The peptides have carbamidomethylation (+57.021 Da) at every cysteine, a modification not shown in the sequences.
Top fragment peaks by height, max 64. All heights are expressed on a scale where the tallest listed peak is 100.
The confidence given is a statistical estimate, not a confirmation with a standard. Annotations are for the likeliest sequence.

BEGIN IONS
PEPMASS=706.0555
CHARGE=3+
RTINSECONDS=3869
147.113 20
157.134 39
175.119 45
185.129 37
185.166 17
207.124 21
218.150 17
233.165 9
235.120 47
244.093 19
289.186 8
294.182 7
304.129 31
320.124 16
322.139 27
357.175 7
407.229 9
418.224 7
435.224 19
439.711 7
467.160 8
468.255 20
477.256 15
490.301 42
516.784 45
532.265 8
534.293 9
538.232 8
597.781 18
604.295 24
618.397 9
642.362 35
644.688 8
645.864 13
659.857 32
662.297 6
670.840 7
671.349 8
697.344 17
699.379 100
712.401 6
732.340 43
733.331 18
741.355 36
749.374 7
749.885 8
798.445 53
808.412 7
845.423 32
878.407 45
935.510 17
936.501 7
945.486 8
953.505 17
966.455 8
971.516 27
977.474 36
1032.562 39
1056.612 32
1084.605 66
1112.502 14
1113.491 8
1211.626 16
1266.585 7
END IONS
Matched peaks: {"y_7": 699.38, "b_10": 1084.61, "y_8": 798.45, "y_1": 175.12, "y_10(2+)": 516.78, "y_10": 1032.56, "y_6": 642.36, "a_10": 1056.61, "b_12(2+)": 659.86, "b_9": 971.52, "y_9(2+)": 468.26, "b_9-18": 953.51, "y_9": 935.51, "b_9-18(2+)": 477.26, "b_7(2+)": 407.23, "b_10-17(2+)": 534.29, "b_6": 712.40}
Best candidate: LRAEIETASLPHVGPAAIDR, probable, 90%
Modified residues: none; Formula: C92H154N28O29; Mass error: +0.5 ppm; Bonds covered: 9 of 19; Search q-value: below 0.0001; Protein match: ADP-ribose pyrophosphatase (Pden_3860, A1B8T2); Location: 136-155; Precursor neutral mass: 2115.145 Da

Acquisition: The sample is from Paracoccus denitrificans PD1222. Experimental condition: strain: PD1222; material: cells; time: mid-exponential phase; extract: SDS lysate, tryptic peptides (SP3). The peptides result from digestion with trypsin. Recorded on Q Exactive.